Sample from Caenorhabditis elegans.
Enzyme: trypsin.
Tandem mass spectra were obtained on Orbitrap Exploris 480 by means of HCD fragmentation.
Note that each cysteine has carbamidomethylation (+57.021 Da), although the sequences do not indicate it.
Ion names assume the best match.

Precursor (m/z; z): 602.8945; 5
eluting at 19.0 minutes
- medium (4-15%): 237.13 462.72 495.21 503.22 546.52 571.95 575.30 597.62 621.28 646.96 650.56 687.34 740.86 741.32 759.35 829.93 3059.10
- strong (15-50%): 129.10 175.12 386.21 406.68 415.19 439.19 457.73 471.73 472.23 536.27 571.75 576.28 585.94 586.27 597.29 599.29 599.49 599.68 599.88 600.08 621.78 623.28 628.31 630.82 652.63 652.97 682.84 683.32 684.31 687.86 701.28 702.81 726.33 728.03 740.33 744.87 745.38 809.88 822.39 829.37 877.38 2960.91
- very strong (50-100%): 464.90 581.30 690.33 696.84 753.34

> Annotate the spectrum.
175.12: y1; 237.13: int VH; 386.21: y3; 406.68: b7-NH3(2+); 415.19: b7(2+); 439.19: y7(2+); 462.72: b8-H2O(2+); 464.90: b12(3+); 471.73: b8(2+); 503.22: y8(2+); 536.27: b14(3+); 571.75: y9(2+); 585.94: y14(3+); 586.27: b5; 599.29: prec-H2O(5+); 599.49: prec-NH3(5+); 621.28: y10(2+); 621.78: y10(2+) isotope; 628.31: b11(2+); 652.63: y16(3+); 652.97: y16(3+) isotope; 690.33: y17(3+); 696.84: b12(2+); 701.28: b6; 702.81: y11(2+); 728.03: y18(3+); 740.33: y6; 744.87: b13-NH3(2+); 745.38: b13-NH3(2+) isotope; 753.34: y12(2+); 809.88: y13(2+); 829.37: b7; 877.38: y7

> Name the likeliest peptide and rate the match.
ADRENDKILAEHITYVHQHGCHPNR
Certainty: 99%
Other candidates: none

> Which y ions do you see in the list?
y1, y3, y6, y7, y8, y9, y10, y11, y12, y13, y14, y16, y17 and y18.

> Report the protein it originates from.
DNA replication licensing factor MCM7 (mcm-7, O16297), residues 534 to 558.

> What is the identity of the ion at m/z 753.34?
At m/z 753.34: y12(2+), corresponding to the last 12 residues (TYVHQHGCHPNR), charge 2+.

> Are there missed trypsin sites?
After R3 and K7; 2 in total.